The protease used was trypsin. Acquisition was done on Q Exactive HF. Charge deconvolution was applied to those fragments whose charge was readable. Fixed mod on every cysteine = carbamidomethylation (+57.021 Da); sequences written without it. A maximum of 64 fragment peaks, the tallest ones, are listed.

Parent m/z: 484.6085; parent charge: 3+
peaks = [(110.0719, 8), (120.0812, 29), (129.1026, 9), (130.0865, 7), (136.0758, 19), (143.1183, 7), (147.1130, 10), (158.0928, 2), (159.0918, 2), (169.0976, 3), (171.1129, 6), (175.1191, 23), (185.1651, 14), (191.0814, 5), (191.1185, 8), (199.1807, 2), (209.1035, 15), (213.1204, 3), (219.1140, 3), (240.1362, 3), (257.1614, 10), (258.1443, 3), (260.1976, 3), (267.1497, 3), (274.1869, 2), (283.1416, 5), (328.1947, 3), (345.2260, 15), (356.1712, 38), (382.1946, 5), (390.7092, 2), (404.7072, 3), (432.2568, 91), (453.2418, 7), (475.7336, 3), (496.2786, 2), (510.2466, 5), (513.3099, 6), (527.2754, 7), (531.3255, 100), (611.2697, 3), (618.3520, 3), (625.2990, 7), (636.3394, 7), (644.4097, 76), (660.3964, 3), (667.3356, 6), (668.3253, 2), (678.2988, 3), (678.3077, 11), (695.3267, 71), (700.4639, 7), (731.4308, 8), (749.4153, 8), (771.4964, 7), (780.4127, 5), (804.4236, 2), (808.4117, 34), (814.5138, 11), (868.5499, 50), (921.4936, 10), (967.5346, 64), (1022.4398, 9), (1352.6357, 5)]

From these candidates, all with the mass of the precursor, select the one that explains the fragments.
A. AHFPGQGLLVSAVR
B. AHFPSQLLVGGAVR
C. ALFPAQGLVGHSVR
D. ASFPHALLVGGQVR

A.

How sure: secure, 99%
Peak annotations: 175.1191: y1; 274.1869: y2; 345.2260: y3; 432.2568: y4; 531.3255: y5; 644.4097: y6; 814.5138: y8; 209.1035: b2; 356.1712: b3; 510.2466: b5; 695.3267: b7; 808.4117: b8; 404.7072: b8²⁺; 921.4936: b9; 158.0928: y1-NH3; 257.1614: y2-NH3; 328.1947: y3-NH3; 513.3099: y5-H2O; 678.2988: b7-NH3; 667.3356: a7; 780.4127: a8; 143.1183: internal-GL-CO; 171.1129: internal-GL; 240.1362: internal-VSA-H2O; 258.1443: internal-VSA; 283.1416: internal-PGQ; 110.0719: Imm-H; 120.0812: Imm-F